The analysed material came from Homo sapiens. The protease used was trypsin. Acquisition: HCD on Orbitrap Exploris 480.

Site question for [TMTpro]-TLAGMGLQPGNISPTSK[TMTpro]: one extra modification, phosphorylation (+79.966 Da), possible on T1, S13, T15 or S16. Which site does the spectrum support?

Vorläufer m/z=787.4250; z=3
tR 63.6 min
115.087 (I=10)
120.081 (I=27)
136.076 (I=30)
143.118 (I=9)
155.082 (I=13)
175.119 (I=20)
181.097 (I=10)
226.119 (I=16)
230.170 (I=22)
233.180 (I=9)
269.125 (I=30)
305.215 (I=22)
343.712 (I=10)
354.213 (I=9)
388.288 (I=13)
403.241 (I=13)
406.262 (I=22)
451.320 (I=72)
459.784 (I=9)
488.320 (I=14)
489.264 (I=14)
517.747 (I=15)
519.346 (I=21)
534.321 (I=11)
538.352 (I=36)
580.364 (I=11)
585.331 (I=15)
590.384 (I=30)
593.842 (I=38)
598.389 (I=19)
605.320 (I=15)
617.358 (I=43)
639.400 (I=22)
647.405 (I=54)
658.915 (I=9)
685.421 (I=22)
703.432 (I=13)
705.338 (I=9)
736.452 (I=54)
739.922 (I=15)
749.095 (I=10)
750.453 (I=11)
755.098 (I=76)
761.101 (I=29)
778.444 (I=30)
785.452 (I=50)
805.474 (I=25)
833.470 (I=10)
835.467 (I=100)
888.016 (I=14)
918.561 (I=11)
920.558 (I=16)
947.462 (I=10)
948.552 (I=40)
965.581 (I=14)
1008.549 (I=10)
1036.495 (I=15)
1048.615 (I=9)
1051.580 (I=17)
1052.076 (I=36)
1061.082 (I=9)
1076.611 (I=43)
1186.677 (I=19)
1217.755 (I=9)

The ions y3 at 639.400 and y4 at 736.452 fit S13 and not T15. There is a fit between y2 at 538.352, y3 at 639.400 and y4 at 736.452 and S13, and none between y2 at 538.352, y3 at 639.400 and y4 at 736.452 and S16. With the modification on S13 there is a fit to b4 at 647.405, b6 at 835.467 and b8 at 1076.611; with it on T1 there is not. S13 bears the modification, and the peptide is [TMTpro]-TLAGMGLQPGNIS[Phospho]PTSK[TMTpro].

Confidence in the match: almost certain, 99%
Fragment assignments: b6 835.467 | y1 451.320 | b4 647.405 | y4 736.452 | b8 1076.611 | b7 948.552 | y9-H3PO4++ 593.842 | y2 538.352 | b5 778.444 | int. PGN 269.125 | b3 590.384 | y5-H3PO4 805.474 | y3 639.400 | whole tag 305.215 | b1 406.262 | b2 519.346 | y9-H3PO4 1186.677 | int. QP 226.119 | a7 920.558 | y5-H3PO4++ 403.241 | int. PG 155.082 | a5 750.453 | y6-H3PO4 918.561 | a8 1048.615 | y6-H3PO4++ 459.784